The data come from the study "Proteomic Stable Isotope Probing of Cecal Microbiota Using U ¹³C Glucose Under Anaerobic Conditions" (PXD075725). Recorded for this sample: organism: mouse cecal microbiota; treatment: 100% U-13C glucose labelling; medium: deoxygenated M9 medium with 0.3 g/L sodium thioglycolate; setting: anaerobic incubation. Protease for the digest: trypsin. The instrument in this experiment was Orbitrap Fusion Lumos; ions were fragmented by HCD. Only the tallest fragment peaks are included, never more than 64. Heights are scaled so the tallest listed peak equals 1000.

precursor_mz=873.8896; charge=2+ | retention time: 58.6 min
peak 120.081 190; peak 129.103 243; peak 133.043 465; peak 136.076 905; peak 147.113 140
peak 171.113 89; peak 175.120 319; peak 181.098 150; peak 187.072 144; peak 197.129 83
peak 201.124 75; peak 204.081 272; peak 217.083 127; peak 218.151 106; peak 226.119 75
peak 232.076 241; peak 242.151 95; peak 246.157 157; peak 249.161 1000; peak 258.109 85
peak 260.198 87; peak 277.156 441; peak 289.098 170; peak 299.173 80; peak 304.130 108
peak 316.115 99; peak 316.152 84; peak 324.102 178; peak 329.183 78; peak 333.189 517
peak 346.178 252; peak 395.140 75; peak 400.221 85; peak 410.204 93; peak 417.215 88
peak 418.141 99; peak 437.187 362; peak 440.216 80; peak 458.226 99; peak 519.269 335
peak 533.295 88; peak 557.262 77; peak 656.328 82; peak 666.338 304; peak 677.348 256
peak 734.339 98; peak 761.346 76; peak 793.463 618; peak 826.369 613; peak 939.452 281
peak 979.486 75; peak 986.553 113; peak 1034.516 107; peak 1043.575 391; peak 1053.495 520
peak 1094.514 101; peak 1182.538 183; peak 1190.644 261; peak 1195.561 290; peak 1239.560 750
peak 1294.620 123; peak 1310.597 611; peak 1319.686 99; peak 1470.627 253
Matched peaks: 120.08 = immonium F, 133.04 = immonium C(cam), 136.08 = immonium Y, 175.12 = y1, 187.07 = int. GE, 204.08 = int. C(cam)A-28, 232.08 = int. C(cam)A, 246.16 = y2, 249.16 = a2, 258.11 = int. AGE, 277.16 = b2, 289.10 = int. C(cam)AG, 324.10 = int. YC(cam), 333.19 = y3, 395.14 = int. YC(cam)A, 418.14 = int. C(cam)AGE, 437.19 = b3, 519.27 = y4, 666.34 = y5, 826.37 = y6, 939.45 = y7, 1053.50 = y8, 1182.54 = y9, 1239.56 = y10, 1310.60 = y11, 1470.63 = y12
Rank 1: IYC(cam)AGENLC(cam)FWSAR
Certainty: high
PTMs: carbamidomethylation on C3 and carbamidomethylation on C9 | Formula: C77H111N21O22S2 | Theoretical neutral mass: 1745.7654 Da | Mass error: -0.4 ppm | Share of listed intensity explained: 64% | Backbone bonds with an ion: 12 of 13 | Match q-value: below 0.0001 | Measured neutral mass: 1745.765 Da | Order not shown by the fragments: I1-Y2